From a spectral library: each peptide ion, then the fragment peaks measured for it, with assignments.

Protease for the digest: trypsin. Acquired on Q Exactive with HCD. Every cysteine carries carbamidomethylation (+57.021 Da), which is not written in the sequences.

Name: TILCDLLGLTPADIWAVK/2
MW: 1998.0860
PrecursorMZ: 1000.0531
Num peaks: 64
144.08 11
147.11 8 y1
172.07 11
187.14 15 a2
215.14 22 b2
234.14 10
240.13 6
257.16 53
276.06 7 int. CD
285.16 24
317.22 9 y3
328.22 11 b3
347.23 10
383.16 6
389.15 37 int. LCD
400.18 6
460.31 8
472.19 6
498.18 9
502.23 19 int. ILCD
503.30 21 y4
515.21 18
531.35 8
569.22 6
585.27 23 b5-H2O
586.25 9
602.39 6
603.28 16 b5
615.32 8
616.39 12 y5
626.24 8
643.27 8
654.33 10 int. PADIWA
672.34 7
688.37 7 a6
698.35 28 b6-H2O
716.37 17 b6
755.38 12
811.44 12 b7-H2O
829.45 7 b7
854.44 7
868.46 10 b8-H2O
886.47 11 b8
899.50 61 y8
993.53 11
994.53 11
1053.64 12
1106.62 6
1107.61 9
1113.63 21 y10
1170.65 100 y11
1207.66 13
1208.66 22
1283.74 37 y12
1355.73 9
1396.83 8 y13
1411.75 11
1412.75 24
1483.78 9
1511.85 10 y14
1598.82 8
1671.89 7 y15
1712.84 6
1713.84 21
Estimated confidence: near certain, 99%

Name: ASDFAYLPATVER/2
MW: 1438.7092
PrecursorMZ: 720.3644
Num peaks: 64
101.07 22
110.07 6
120.08 26 immonium F
129.10 14
131.08 11 a2
136.08 21 immonium Y
141.07 8 b2-H2O
143.12 6
147.11 6
158.09 14 y1-NH3
159.08 13 b2
159.09 7
171.11 9
173.13 6 int. TV-CO
175.12 26 y1
185.13 6
186.09 16
191.12 8 int. FA-CO
199.11 7
200.10 7
201.12 8 int. TV
215.14 10
219.11 15 int. FA
235.11 9 int. AY
249.12 5
256.09 12 b3-H2O
257.12 6
274.10 20 b3
277.12 17
287.14 16 y2-NH3
288.20 14
334.14 8 int. DFA
348.16 7
358.17 10
393.18 9 a4
421.17 11 b4
464.21 5 a5
492.21 11 b5
573.35 11
641.30 22
641.63 18
641.97 10
655.26 5
672.37 100 y6
702.38 7
711.38 7
785.46 35 y7
804.43 8
862.40 7
862.89 8
865.43 9
866.44 9
912.92 10
948.52 51 y8
961.45 19
974.96 6
982.56 6
1019.55 25 y9
1066.52 6
1139.55 6
1181.57 6
1182.55 9
1252.59 5
1253.60 8
Estimated confidence: near certain, 99%

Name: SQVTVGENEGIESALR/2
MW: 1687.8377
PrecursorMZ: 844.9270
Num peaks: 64
130.51 5
173.13 5 int. VT-CO
175.12 10 y1
181.06 5
183.11 3 int. VT-H2O
199.07 4 b2-NH3
201.12 10 int. VT
216.10 74 b2
242.15 3
258.11 3
270.14 3
282.18 5
288.20 4 y2
300.16 3 int. EGI
311.17 3
315.17 25 b3
359.24 3 y3
371.19 9
380.19 3
381.18 4
398.20 32 b4-H2O
416.21 17 b4
446.27 9 y4
456.28 3
469.28 4
479.26 4
480.25 3
489.28 6
497.27 21 b5-H2O
515.28 4 b5
560.31 8
575.32 12 y5
637.33 3 y12++
660.81 5
687.85 5 y13++
689.36 5
737.38 3 y14++
745.42 17 y7
746.44 5
753.85 3
789.37 3
791.90 4
793.42 3
803.40 12
813.91 5
827.40 5
836.42 3
836.90 4
874.44 22
875.46 3
945.47 10
988.50 19 y9
1060.50 17
1117.55 11 y10
1143.53 5
1156.56 3 y11-H2O
1157.55 4 y11-NH3
1174.57 100 y11
1207.54 15
1256.62 4 y12-NH3
1273.64 27 y12
1320.62 6
1374.69 40 y13
1473.76 13 y14
Estimated confidence: near certain, 99%

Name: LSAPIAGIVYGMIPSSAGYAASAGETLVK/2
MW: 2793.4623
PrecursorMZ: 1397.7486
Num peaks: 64
211.14 3 int. PI
282.18 5 int. API
300.16 3
339.20 5 int. PIAG
351.20 5 b4-H2O
422.24 7
424.30 4
452.29 9 int. PIAGI
454.30 3
460.31 3 y4
479.26 9
523.32 3
535.33 4 b6-H2O
551.36 10 int. PIAGIV
592.35 14 b7-H2O
610.36 8 b7
621.31 3
622.39 3
646.38 6 y6
691.42 9
695.44 3 a8
705.43 8 b8-H2O
709.43 4
714.43 3
717.42 5 y7
723.44 9 b8
766.38 5
804.47 9
805.43 5
822.51 8 b9
854.48 4
875.49 7 y9
902.49 5
911.50 4
946.52 7 y10
967.57 3 b10-H2O
977.48 3
978.47 10 y20-NH3++
985.58 4 b10
1015.57 8
1042.58 5
1049.48 3
1150.54 4
1155.62 7 b12-H2O
1166.61 7 y12
1173.64 7 b12
1237.65 4 y13
1262.66 4
1263.61 3
1268.72 5 b13-H2O
1286.72 7 b13
1324.67 4 y14
1362.66 4
1373.64 3
1411.70 3 y15
1490.75 4 y16-H2O
1508.76 100 y16
1621.85 16 y17
1752.89 6 y18
1809.91 24 y19
1972.98 22 y20
2072.05 15 y21
2185.10 3
2242.15 7 y23
Estimated confidence: very likely, 90%

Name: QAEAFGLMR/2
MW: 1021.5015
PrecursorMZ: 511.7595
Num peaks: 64
72.08 35
74.06 5
84.05 13 immonium E-H2O
84.08 8
85.01 6
86.10 46 immonium L/I
87.06 8
96.87 12
101.07 11 a1
102.06 14 immonium E
115.05 9
120.08 21 immonium F
129.10 14
136.08 100
143.12 10
154.10 10
155.08 18
171.11 6
172.07 13
172.11 14 a2
173.13 11
175.12 38 y1
182.09 15 b2-H2O
183.08 12 b2-NH3
185.16 5
193.10 24
200.10 6 b2
201.09 9
201.12 16
204.13 5
207.11 10
221.09 8
226.12 5
235.14 8
274.19 12
288.20 5
289.13 7 y2-NH3
306.16 8 y2
307.14 66
312.12 27 b3-NH3
335.14 23
361.19 5
383.16 12 b4-NH3
387.27 18
389.18 8
406.21 17
434.21 5
438.73 5
440.88 7
460.29 5
476.27 42 y4
486.34 22
502.75 88 parent-H2O++
587.39 99
616.34 7
623.33 35 y5
660.82 11
677.81 5
681.37 7
686.46 75
694.37 27 y6
779.40 5
823.41 28 y7
894.45 7 y8
Estimated confidence: near certain, 99%